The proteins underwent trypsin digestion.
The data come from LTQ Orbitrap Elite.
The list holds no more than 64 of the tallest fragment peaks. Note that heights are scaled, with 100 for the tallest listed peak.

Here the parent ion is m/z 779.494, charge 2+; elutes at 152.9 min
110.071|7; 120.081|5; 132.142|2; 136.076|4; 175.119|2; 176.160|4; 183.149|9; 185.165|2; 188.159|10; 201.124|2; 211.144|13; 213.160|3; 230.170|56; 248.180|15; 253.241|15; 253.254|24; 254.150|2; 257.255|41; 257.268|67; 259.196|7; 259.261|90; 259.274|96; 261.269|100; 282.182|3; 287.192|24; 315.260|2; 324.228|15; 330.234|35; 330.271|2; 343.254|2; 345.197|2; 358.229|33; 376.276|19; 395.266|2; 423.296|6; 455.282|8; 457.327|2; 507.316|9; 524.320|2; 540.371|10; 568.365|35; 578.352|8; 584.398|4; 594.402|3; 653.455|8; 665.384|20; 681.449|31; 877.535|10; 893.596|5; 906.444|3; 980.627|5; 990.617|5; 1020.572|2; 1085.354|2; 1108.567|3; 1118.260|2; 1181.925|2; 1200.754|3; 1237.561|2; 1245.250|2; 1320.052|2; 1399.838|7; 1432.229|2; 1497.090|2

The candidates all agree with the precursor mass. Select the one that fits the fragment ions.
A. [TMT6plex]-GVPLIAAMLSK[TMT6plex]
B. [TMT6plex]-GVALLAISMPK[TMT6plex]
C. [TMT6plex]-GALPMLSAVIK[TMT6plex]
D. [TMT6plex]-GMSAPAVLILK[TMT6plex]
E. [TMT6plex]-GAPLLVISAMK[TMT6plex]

Final answer: E, [TMT6plex]-GAPLLVISAMK[TMT6plex].

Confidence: confident
Peak labels:
230.170  tag ion
330.234  a2
568.365  b4
358.229  b2
681.449  b5
287.192  b1
665.384  y4
376.276  y1
324.228  PLL internal
877.535  y6
540.371  a4
507.316  y2
653.455  a5
578.352  y3
455.282  b3
259.196  a1
423.296  PLLV internal
893.596  b7
980.627  b8
990.617  y7
1200.754  y9
282.182  APL internal
395.266  APLL internal